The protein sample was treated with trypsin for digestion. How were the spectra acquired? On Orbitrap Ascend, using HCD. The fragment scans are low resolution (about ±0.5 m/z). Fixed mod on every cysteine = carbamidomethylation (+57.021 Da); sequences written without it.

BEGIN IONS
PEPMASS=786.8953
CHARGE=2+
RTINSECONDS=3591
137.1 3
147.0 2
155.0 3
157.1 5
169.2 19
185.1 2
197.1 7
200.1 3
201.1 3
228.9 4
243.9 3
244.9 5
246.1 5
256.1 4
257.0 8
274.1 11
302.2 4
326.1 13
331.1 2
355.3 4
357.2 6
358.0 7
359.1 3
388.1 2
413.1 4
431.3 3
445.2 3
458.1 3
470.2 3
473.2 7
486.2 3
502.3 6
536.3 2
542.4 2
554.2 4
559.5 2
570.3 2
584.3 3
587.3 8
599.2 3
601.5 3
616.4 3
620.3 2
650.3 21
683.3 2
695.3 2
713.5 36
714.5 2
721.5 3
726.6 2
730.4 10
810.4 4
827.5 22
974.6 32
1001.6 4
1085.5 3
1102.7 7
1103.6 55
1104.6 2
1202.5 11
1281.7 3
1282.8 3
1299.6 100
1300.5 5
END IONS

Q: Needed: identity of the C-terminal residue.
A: That is arginine (R).

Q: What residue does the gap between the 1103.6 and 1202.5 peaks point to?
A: A difference of 98.9 is observed; it matches valine (V), residue mass 99.1.

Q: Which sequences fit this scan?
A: ICPVEFNPNFVAR(+10.01)
Reliability: 99%

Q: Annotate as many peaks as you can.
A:
- 169.2: y3-H2O^2+
- 185.1: y1
- 246.1: a2
- 274.1: b2
- 355.3: y3
- 470.2: b4
- 502.3: y4
- 616.4: y5
- 650.3: y11^2+
- 713.5: y6
- 714.5: y6 13C
- 730.4: y12^2+
- 810.4: y7-NH3
- 827.5: y7
- 974.6: y8
- 1085.5: y9-H2O
- 1103.6: y9
- 1104.6: y9 13C
- 1202.5: y10
- 1281.7: y11-H2O
- 1299.6: y11
- 1300.5: y11 13C

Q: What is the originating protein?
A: Multifunctional methyltransferase subunit TRM112-like protein (TRMT112, Q9UI30), residues 32 to 44.

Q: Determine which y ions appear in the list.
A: y1, y3, y4, y5, y6, y7, y8, y9, y10, y11 and y12.

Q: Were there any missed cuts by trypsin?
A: Count: 0.

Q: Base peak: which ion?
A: The peak at m/z 1299.6 belongs to y11, i.e. the last 11 residues (PVEFNPNFVAR), charge 1+.